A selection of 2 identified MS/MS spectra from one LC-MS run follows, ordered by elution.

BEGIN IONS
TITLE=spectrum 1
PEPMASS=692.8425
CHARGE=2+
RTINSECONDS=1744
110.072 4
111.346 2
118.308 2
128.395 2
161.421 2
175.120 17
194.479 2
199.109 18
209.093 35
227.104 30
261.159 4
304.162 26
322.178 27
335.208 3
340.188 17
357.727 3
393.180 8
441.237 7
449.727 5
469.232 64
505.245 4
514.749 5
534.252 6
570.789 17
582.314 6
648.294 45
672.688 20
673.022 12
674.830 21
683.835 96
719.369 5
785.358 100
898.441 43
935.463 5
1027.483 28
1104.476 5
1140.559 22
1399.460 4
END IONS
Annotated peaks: y1 175.120 | y2 304.162 | y4 534.252 | y5 648.294 | y6 785.358 | y6²⁺ 393.180 | y7 898.441 | y7²⁺ 449.727 | y8 1027.483 | y9 1140.559 | y9²⁺ 570.789 | y8-H2O²⁺ 505.245 | b2-H2O 227.104 | b3-H2O 340.188 | b4-H2O 469.232 | b5-H2O 582.314 | b6-H2O 719.369 | b8-NH3 935.463 | parent-H2O²⁺ 683.835 | H immonium 110.072
Proposed peptide: (+42.01)-TTLEIHNTEER, probability 0.99
Mods: acetylation on the N-terminus; Mass error: +5.4 ppm; Protein's organism: Homo sapiens; Measured neutral mass: 1383.670 Da

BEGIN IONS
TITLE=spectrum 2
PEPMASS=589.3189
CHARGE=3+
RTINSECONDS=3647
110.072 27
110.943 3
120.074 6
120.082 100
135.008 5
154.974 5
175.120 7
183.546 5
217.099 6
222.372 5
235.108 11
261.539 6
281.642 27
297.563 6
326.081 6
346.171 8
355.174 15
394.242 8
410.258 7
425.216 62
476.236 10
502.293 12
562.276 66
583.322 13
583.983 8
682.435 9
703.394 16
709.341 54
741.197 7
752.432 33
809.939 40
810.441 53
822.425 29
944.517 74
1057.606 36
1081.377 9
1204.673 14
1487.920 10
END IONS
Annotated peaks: y1 175.120 | y3 425.216 | y4 562.276 | y4²⁺ 281.642 | y5 709.341 | y5²⁺ 355.174 | y6 822.425 | y7²⁺ 476.236 | y12²⁺ 752.432 | y13²⁺ 809.939 | b8 944.517 | b9 1057.606 | b10 1204.673 | y5-H2O²⁺ 346.171 | a2 235.108 | parent-H2O³⁺ 583.322 | H immonium 110.072 | F immonium 120.082 | y13²⁺ isotope 810.441
Proposed peptide: FDVLRAIELFHSYR, probability 0.99
Mods: none; Mass error: +2.1 ppm; Protein's organism: Homo sapiens; Measured neutral mass: 1764.935 Da

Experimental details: Sample origin: Homo sapiens. Peptides were generated by digestion with trypsin. Fragmentation | HCD.